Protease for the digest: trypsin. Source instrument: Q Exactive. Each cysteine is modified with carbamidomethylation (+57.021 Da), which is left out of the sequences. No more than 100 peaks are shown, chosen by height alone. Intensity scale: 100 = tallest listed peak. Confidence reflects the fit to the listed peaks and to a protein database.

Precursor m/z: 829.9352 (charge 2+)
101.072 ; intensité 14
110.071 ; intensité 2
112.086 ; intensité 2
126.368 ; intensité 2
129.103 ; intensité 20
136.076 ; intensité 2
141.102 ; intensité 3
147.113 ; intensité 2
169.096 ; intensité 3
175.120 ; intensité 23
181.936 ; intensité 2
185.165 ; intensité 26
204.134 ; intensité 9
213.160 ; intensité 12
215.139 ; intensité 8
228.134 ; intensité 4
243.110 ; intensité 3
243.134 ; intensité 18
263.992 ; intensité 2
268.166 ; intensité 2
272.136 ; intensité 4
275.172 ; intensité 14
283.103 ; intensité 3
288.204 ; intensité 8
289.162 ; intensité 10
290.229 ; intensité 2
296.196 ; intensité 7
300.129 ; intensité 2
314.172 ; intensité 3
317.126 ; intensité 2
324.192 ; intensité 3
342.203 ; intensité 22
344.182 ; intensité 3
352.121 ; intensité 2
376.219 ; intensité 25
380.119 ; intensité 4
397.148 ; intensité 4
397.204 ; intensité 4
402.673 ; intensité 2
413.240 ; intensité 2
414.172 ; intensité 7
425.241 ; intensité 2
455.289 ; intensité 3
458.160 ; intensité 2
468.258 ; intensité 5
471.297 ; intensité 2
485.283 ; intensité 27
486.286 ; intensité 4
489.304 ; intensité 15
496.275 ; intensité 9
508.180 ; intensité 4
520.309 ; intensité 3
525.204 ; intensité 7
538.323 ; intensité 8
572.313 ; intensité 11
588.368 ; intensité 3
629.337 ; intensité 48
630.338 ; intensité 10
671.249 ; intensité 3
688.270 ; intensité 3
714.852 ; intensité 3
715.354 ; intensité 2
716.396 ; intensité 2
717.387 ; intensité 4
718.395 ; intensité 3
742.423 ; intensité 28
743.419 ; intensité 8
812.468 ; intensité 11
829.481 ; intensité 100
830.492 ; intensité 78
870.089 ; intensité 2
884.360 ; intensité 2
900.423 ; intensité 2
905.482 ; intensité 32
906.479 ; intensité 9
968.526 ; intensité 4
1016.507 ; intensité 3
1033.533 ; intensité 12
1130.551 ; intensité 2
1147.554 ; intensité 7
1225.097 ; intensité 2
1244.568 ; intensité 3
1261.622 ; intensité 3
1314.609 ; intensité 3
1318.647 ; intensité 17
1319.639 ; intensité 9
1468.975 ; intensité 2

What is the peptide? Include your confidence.
IVQGNNQYLGSPVNR
Confidence: firm

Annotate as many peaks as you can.
Imm-Q	101.072
Imm-R-NH3	112.086
Imm-Y	136.076
y1	175.120
a2	185.165
b2	213.160
internal-VQ	228.134
internal-NQ	243.110
y2-NH3	272.136
y2	289.162
internal-QGN	300.129
b3-NH3	324.192
internal-QGNN	414.172
y4-NH3	468.258
y4	485.283
y4 13C	486.286
y5	572.313
y6	629.337
y6 13C	630.338
y13-H2O++	714.852
y13-H2O++ 13C	715.354
y7	742.423
b8-NH3	900.423
y8	905.482
y8 13C	906.479
y9-NH3	1016.507
y9	1033.533
y10-NH3	1130.551
y11	1261.622
y12	1318.647
y12 13C	1319.639